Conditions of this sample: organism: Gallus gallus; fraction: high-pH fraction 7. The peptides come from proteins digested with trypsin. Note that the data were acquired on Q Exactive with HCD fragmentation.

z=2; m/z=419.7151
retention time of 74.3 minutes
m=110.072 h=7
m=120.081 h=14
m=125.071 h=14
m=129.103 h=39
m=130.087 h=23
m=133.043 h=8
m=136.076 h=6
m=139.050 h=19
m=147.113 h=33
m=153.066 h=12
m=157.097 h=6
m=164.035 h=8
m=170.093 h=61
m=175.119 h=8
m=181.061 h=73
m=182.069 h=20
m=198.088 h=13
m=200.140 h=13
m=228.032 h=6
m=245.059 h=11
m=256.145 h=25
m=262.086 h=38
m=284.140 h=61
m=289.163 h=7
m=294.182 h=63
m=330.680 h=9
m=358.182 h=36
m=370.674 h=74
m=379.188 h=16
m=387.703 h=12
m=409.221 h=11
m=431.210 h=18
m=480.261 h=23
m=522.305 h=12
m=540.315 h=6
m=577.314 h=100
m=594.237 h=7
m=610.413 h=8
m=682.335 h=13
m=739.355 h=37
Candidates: {"VGC[+57.0215]LSFR": "90%"}
Modified residues: carbamidomethylation on C3
Calculated monoisotopic mass: 837.4167 Da
Backbone bonds with an ion: 5 of 6
Order not fixed by the main ion series: S5-F6
Fragment ions: a2 = 129.103, y6 = 739.355, immonium F = 120.081, y5 = 682.335, y4 = 522.305, y3 = 409.221, immonium C(cam) = 133.043, y1 = 175.119, b2 = 157.097